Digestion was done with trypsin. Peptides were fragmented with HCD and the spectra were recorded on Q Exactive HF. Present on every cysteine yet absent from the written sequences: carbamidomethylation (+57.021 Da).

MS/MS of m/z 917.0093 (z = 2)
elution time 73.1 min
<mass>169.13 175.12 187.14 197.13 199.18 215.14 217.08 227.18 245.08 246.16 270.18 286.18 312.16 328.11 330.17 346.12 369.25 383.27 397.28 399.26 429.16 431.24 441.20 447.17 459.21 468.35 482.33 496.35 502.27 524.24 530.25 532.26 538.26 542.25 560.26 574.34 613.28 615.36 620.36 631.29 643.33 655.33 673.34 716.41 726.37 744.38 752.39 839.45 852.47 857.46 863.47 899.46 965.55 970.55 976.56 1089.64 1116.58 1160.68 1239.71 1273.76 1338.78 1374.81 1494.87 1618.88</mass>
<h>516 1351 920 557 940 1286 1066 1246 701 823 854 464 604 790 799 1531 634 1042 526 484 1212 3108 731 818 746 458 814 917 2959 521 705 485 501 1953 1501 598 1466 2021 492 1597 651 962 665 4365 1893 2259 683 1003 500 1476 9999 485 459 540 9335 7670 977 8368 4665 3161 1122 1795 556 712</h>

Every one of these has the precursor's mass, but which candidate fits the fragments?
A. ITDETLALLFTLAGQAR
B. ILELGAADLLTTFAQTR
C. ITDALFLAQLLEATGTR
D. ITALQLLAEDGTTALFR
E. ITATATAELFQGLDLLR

Best fit: A

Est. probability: 99%
Matched peaks:
* 175.12 = y1
* 187.14 = a2
* 197.13 = b2-H2O
* 199.18 = LL-CO internal
* 215.14 = b2
* 217.08 = TD internal
* 227.18 = LL internal
* 245.08 = DE internal
* 246.16 = y2
* 286.18 = TLA internal
* 312.16 = b3-H2O
* 328.11 = TDE-H2O internal
* 330.17 = b3
* 346.12 = TDE internal
* 399.26 = TLAL internal
* 431.24 = y4
* 441.20 = b4-H2O
* 447.17 = TDET internal
* 459.21 = b4
* 502.27 = y5
* 532.26 = a5
* 542.25 = b5-H2O
* 560.26 = b5
* 615.36 = y6
* 655.33 = b6-H2O
* 673.34 = b6
* 716.41 = y7
* 726.37 = b7-H2O
* 744.38 = b7
* 839.45 = b8-H2O
* 857.46 = b8
* 863.47 = y8
* 970.55 = b9
* 976.56 = y9
* 1089.64 = y10
* 1160.68 = y11
* 1273.76 = y12
* 1374.81 = y13
* 1618.88 = y15